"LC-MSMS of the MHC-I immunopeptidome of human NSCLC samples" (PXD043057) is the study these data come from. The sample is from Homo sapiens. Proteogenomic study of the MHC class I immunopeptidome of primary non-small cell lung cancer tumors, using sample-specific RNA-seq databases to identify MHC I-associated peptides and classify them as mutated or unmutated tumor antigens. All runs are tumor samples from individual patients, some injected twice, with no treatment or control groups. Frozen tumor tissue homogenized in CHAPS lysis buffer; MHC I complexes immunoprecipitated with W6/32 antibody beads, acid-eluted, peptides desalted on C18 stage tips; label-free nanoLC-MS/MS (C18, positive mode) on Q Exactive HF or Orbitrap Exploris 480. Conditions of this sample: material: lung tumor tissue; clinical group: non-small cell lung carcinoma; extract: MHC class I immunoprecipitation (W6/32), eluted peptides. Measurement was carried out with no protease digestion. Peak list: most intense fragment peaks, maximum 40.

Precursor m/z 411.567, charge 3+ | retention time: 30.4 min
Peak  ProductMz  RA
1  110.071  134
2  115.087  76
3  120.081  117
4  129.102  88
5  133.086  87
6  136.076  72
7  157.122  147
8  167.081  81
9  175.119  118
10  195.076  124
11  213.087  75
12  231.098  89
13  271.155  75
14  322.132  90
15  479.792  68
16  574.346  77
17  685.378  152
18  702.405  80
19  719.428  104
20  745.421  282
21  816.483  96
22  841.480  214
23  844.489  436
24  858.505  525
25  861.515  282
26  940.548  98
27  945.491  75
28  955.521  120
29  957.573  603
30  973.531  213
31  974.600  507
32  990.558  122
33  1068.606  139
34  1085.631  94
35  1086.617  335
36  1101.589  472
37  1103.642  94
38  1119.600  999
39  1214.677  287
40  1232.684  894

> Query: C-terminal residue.
Leucine or isoleucine, symbol L/I.

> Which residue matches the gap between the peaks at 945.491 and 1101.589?
Observed difference: 156.098. Matching residue: arginine (R). Residue mass: 156.101.

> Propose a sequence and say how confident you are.
EEVRQFRRL [0.99]

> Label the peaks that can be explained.
719.428  y5
974.600  y7
1103.642  y8
945.491  b7
1101.589  b8
574.346  y4-NH3
702.405  y5-NH3
858.505  y6-NH3
957.573  y7-NH3
1085.631  y8-H2O
1086.617  y8-NH3
231.098  a2
1232.684  p
120.081  F immonium

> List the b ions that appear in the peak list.
b7 and b8.